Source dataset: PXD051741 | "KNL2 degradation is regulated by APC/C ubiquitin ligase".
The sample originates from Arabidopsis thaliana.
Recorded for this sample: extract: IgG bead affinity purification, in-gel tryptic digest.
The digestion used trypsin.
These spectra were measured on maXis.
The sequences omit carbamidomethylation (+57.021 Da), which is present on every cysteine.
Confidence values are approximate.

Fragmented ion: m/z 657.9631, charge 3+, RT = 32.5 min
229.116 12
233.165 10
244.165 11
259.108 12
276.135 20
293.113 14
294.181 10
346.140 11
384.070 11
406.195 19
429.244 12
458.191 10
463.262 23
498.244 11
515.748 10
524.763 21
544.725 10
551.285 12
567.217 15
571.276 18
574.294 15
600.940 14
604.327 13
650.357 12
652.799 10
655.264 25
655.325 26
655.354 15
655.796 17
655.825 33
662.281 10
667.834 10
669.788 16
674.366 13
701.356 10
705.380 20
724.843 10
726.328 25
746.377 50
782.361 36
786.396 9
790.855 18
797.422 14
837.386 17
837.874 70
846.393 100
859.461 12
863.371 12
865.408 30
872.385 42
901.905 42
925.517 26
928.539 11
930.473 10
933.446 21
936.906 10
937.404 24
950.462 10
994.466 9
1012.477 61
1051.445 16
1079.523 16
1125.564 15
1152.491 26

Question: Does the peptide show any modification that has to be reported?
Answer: No, there is none to report.

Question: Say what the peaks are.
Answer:
mz,ion
229.116,b2
669.788,y11^2+
726.328,y12^2+
790.855,y13^2+
863.371,y14-H2O^2+
872.385,y14^2+
936.906,y15^2+
937.404,y8
1051.445,y9
1152.491,y10

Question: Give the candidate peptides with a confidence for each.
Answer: VEYELWTNSNDECGKK
Estimated confidence: firm

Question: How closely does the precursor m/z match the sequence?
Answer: Calc. m/z 657.9633, error -0.3 ppm.

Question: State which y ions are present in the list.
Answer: y8, y9, y10, y11, y12, y13, y14 and y15.